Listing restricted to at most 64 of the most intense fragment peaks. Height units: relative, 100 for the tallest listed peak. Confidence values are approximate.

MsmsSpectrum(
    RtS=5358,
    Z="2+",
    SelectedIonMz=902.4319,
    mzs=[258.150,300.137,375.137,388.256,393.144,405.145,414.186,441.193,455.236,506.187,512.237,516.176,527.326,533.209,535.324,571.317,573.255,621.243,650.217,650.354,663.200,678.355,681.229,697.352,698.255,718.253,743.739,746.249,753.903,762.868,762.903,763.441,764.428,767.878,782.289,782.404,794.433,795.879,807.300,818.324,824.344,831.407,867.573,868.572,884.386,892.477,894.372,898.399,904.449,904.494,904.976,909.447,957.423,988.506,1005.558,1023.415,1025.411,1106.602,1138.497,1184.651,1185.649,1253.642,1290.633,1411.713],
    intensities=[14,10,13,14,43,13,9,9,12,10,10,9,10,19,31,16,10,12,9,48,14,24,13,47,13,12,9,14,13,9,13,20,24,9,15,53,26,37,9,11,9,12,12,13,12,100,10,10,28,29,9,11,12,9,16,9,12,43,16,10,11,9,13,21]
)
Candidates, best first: {"QC(triox)IGTM(ox)TIEIDFLQK": "85%", "anything else": "15%"}
Modified residues: trioxidation on C2 and oxidation on M6; Elemental formula: C76H126N18O28S2; Explained intensity: 43%; Bond coverage: 10 of 14; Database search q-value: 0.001; Measured neutral mass: 1802.849 Da; Stretches of unproven order: Q1-C2, G4-T5, L13-K15
Peak assignments: y_3 388.256, y_4 535.324, y_5 650.354, y_6 763.441, y_7 892.477, y_8 1005.558, y_9 1106.602, y_10 1253.642, y_12 1411.713, y_13(2+) 762.903, b_3 393.144, b_6 698.255, y_12-H2O(2+) 697.352, y_13-H2O(2+) 753.903, b_3-H2O 375.137, b_5-H2O 533.209, b_6-NH3 681.229, b_8-H2O 894.372, b_9-H2O 1023.415

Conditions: The sample was prepared from Homo sapiens. Sample conditions: material: cerebral cortex; clinical group: chronic traumatic encephalopathy; extract: sarkosyl-insoluble fraction. Digestion enzyme: trypsin. The measurements were made on timsTOF Pro.